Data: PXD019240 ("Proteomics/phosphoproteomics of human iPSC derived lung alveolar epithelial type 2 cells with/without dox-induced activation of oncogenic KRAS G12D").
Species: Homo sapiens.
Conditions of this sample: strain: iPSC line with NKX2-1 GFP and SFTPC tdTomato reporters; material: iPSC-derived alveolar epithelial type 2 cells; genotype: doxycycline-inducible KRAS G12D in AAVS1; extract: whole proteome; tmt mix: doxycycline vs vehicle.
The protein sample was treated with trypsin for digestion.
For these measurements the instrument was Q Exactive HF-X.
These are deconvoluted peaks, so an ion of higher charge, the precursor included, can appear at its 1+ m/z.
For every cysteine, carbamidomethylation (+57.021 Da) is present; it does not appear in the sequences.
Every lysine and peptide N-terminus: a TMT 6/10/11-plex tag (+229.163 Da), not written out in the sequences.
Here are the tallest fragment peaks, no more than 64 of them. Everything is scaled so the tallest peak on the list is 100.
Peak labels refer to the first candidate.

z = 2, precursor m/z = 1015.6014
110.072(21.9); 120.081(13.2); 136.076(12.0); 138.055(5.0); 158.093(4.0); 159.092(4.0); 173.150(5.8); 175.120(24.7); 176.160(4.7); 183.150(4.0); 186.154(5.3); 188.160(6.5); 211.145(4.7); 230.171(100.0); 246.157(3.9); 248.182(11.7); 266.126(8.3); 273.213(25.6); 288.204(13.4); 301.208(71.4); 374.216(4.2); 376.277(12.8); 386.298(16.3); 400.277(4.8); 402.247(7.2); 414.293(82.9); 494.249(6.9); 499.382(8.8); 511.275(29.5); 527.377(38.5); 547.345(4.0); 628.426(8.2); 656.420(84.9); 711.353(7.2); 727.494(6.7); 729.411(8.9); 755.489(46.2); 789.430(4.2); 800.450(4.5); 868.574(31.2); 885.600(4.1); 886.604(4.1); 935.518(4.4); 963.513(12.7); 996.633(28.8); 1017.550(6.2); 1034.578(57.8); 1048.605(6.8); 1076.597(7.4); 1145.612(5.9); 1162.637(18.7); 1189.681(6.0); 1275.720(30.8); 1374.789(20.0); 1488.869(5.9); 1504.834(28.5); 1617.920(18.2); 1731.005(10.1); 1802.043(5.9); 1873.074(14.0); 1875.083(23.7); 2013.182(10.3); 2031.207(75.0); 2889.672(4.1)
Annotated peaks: 175.12 (y1), 246.16 (y2), 374.22 (y3), 511.28 (y4), 711.35 (y6), 1034.58 (y9), 1162.64 (y10), 1275.72 (y11), 1374.79 (y12), 301.21 (b1), 414.29 (b2), 527.38 (b3), 656.42 (b4), 755.49 (b5), 868.57 (b6), 996.63 (b7), 158.09 (y1-NH3), 494.25 (y4-NH3), 1017.55 (y9-NH3), 1145.61 (y10-NH3), 800.45 (y14-NH3++), 273.21 (a1), 386.30 (a2), 499.38 (a3), 628.43 (a4), 727.49 (a5), 183.15 (int. PL-CO), 211.15 (int. PL), 266.13 (int. HQ), 110.07 (H immonium), 230.17 (whole tag)
Interpretation: ALIEVLQPLIAEHQAR
Est. probability: 99%
Mods: only the fixed ones
Elemental formula: C89[13C]4H157N24[15N]O25
Calculated mass: 2029.1887 Da
Mass error: -0.2 ppm
Explained intensity: 69%
Stretches of unproven order: P8-I10, A11-E12